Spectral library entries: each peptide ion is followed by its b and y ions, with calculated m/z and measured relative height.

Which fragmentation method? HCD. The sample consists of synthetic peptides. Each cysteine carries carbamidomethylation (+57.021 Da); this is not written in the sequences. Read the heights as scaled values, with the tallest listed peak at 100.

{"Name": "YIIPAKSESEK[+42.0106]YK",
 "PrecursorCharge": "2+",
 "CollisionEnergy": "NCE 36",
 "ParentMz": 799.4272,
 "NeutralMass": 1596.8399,
 "data": [[147.1128,10,"y1+"],[277.1547,100,"b2+"],[310.1761,9,"y2+"],[480.2816,26,"y3+"],[520.7666,23,"y8++"],[604.8115,61,"y10++"],[609.3243,8,"y4+"],[696.3563,9,"y5+"],[912.4309,57,"y7+"],[1040.5259,26,"y8+"],[1111.5630,10,"y9+"],[1208.6157,96,"y10+"]]}

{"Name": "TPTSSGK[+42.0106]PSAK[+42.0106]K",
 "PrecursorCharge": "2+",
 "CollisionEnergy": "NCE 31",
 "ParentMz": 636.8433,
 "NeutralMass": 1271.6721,
 "data": [[147.1128,10,"y1+"],[199.1077,34,"b2+"],[300.1554,10,"b3+"],[317.2183,16,"y2+"],[371.7265,1,"y6++"],[387.1874,7,"b4+"],[388.2554,6,"y3+"],[443.7533,2,"y8++"],[474.2195,3,"b5+"],[475.2875,5,"y4+"],[487.2693,2,"y9++"],[531.2409,1,"b6+"],[537.7931,5,"y10++"],[572.3402,100,"y5+"],[586.3195,59,"y11++"],[701.3464,11,"b7+"],[742.4457,8,"y6+"],[799.4672,28,"y7+"],[885.4312,1,"b9+"],[886.4993,33,"y8+"],[956.4683,3,"b10+"],[973.5313,44,"y9+"],[1074.5790,34,"y10+"],[1126.5739,2,"b11+"],[1171.6317,2,"y11+"]]}

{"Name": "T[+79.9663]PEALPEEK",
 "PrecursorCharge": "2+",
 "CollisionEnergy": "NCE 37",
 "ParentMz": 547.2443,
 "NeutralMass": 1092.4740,
 "data": [[147.1128,20,"y1+"],[276.1554,30,"y2+"],[279.0740,2,"b2+"],[405.1980,2,"y3+"],[456.7373,17,"y8++"],[502.2508,100,"y4+"],[615.3348,15,"y5+"],[686.3719,37,"y6+"],[815.4146,26,"y7+"],[912.4673,18,"y8+"]]}

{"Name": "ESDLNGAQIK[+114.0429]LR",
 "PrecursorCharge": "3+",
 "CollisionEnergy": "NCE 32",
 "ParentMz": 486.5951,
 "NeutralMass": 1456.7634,
 "data": [[175.1190,37,"y1+"],[265.6741,3,"y3++"],[288.2030,45,"y2+"],[322.2161,6,"y4++"],[332.1089,4,"b3+"],[386.2454,4,"y5++"],[421.7640,3,"y6++"],[450.2747,7,"y7++"],[507.2962,6,"y8++"],[530.3409,100,"y3+"],[616.2573,9,"b6+"],[643.4250,97,"y4+"],[771.4835,77,"y5+"],[899.5421,22,"y7+"],[1013.5851,8,"y8+"]]}

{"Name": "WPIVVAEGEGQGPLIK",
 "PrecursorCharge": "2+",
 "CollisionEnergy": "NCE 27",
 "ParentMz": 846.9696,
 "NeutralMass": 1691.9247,
 "data": [[147.1128,16,"y1+"],[260.1969,10,"y2+"],[284.1393,26,"b2+"],[397.2234,58,"b3+"],[470.3337,13,"y4+"],[496.2918,47,"b4+"],[527.3552,22,"y5+"],[549.7931,1,"y11++"],[595.3602,30,"b5+"],[599.3273,3,"y12++"],[648.8615,1,"y13++"],[655.4138,5,"y6+"],[666.3973,15,"b6+"],[712.4352,26,"y7+"],[753.9299,30,"y15++"],[795.4399,15,"b7+"],[841.4778,10,"y8+"],[852.4614,8,"b8+"],[898.4993,60,"y9+"],[981.5040,7,"b9+"],[1027.5419,46,"y10+"],[1038.5255,3,"b10+"],[1098.5790,100,"y11+"],[1166.5841,7,"b11+"],[1197.6473,90,"y12+"],[1223.6055,11,"b12+"],[1296.7158,60,"y13+"],[1409.7998,28,"y14+"],[1433.7423,6,"b14+"],[1506.8527,13,"y15+"],[1546.8264,3,"b15+"]]}

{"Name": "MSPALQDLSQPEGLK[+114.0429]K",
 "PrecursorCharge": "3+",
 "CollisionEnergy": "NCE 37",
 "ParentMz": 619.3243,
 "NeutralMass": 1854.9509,
 "data": [[147.1128,5,"y1+"],[219.0798,13,"b2+"],[387.1697,9,"b4+"],[389.2507,41,"y2+"],[393.2294,26,"y6++"],[500.2537,8,"b5+"],[502.3347,10,"y3+"],[559.3562,41,"y4+"],[628.3123,3,"b6+"],[688.3988,19,"y5+"],[743.3392,8,"b7+"],[785.4516,100,"y6+"],[856.4233,2,"b8+"],[1000.5422,9,"y8+"],[1113.6262,3,"y9+"],[1228.6532,5,"y10+"],[1356.7118,1,"y11+"]]}

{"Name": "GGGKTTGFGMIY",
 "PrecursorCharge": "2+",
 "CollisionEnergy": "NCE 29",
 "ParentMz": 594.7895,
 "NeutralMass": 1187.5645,
 "data": [[182.0812,50,"y1+"],[295.1652,37,"y2+"],[300.1666,3,"b4+"],[353.6796,1,"b8++"],[382.1903,10,"b9++"],[401.2143,4,"b5+"],[447.7105,6,"b10++"],[502.2620,4,"b6+"],[504.2526,2,"b11++"],[559.2834,6,"b7+"],[706.3519,9,"b8+"],[763.3734,51,"b9+"],[894.4138,100,"b10+"],[1007.4979,16,"b11+"]]}

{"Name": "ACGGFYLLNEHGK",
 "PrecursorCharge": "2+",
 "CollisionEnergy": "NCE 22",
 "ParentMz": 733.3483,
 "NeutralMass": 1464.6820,
 "data": [[204.1343,7,"y2+"],[232.0750,44,"b2+"],[341.1932,10,"y3+"],[346.1180,9,"b4+"],[470.2358,7,"y4+"],[493.1864,24,"b5+"],[584.2787,31,"y5+"],[617.8144,51,"y11++"],[656.2497,20,"b6+"],[697.3628,61,"y6+"],[697.8297,53,"y12++"],[769.3338,24,"b7+"],[810.4468,56,"y7+"],[882.4178,9,"b8+"],[973.5101,78,"y8+"],[1120.5786,25,"y9+"],[1177.6000,8,"y10+"],[1234.6215,100,"y11+"],[1262.5623,8,"b11+"]]}

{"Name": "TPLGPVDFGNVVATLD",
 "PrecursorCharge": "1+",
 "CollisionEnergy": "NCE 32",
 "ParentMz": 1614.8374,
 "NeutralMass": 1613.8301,
 "data": [[369.2133,24,"b4+"],[565.3344,45,"b6+"],[680.3614,100,"b7+"],[827.4298,28,"b8+"],[998.4942,56,"b10+"],[1097.5626,90,"b11+"],[1196.6310,58,"b12+"],[1303.6528,19,"y13+"]]}

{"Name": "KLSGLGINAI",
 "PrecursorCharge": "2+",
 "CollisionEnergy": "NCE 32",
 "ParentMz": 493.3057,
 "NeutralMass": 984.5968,
 "data": [[132.1019,78,"y1+"],[203.1390,43,"y2+"],[242.1863,9,"b2+"],[278.6763,3,"b6++"],[317.1819,7,"y3+"],[329.2183,9,"b3+"],[386.2398,6,"b4+"],[392.2398,5,"b8++"],[427.7584,13,"b9++"],[499.3239,32,"b5+"],[556.3453,96,"b6+"],[669.4294,83,"b7+"],[783.4723,100,"b8+"],[854.5094,49,"b9+"]]}